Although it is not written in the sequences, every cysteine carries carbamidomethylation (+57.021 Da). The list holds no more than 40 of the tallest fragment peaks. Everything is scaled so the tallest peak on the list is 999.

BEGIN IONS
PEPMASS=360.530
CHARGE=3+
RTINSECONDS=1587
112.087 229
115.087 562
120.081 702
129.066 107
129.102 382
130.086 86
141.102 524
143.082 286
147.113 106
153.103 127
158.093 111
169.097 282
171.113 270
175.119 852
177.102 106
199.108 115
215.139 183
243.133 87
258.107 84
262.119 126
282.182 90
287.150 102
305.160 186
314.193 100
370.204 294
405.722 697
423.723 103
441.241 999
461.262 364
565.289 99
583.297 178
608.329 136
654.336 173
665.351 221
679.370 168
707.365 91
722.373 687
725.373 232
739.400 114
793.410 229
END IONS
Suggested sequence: TPAAGGFFRR, probability 90%
Modified residues: none; Matched intensity: 76%; Cleavages seen: 4 of 9; Observed mass: 1078.568 Da; Order not fixed by the main ion series: T1-P2, G5-R9
Peaks accounted for: y1+ = 175.119, y6+ = 739.400, y6++ = 370.204, y7++ = 405.722, y8++ = 441.241, b2+ = 199.108, y1-NH3+ = 158.093, y2-NH3+ = 314.193, y3-NH3+ = 461.262, y4-NH3+ = 608.329, y5-NH3+ = 665.351, y6-NH3+ = 722.373, y7-NH3+ = 793.410, a2+ = 171.113, AA-CO internal = 115.087, AG internal = 129.066, PA-CO internal = 141.102, AA internal = 143.082, PA internal = 169.097, GGF internal = 262.119, imm. R-NH3 = 112.087, imm. F = 120.081

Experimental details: Conditions of this sample: run type: standard. Fragmentation = HCD. Sample: chemically synthesised peptides.